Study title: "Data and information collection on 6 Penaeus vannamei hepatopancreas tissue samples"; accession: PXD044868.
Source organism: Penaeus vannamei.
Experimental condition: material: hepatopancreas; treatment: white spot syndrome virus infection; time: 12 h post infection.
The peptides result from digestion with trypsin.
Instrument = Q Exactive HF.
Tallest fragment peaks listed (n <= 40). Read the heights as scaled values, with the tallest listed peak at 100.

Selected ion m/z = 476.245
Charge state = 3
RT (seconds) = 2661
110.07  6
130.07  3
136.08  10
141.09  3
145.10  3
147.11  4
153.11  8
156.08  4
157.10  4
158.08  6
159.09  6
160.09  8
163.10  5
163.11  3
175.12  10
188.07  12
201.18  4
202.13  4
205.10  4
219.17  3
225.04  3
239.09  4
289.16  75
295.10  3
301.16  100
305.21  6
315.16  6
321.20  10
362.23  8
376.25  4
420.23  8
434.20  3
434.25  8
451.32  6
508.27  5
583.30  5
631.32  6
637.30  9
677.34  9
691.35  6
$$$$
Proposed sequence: (+304.21)-EQDIEFWR - 90%
PTMs: an iTRAQ 8-plex tag on the N-terminus
Share of listed intensity explained: 12%
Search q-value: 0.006
Precursor neutral mass: 1425.713 Da
Order taken from the database: Q2-D3, F6-W7
Annotated peaks: imm. W (159.09) | y1 (175.12) | b1 (434.25) | y3 (508.27) | y4 (637.30) | b3 (677.34)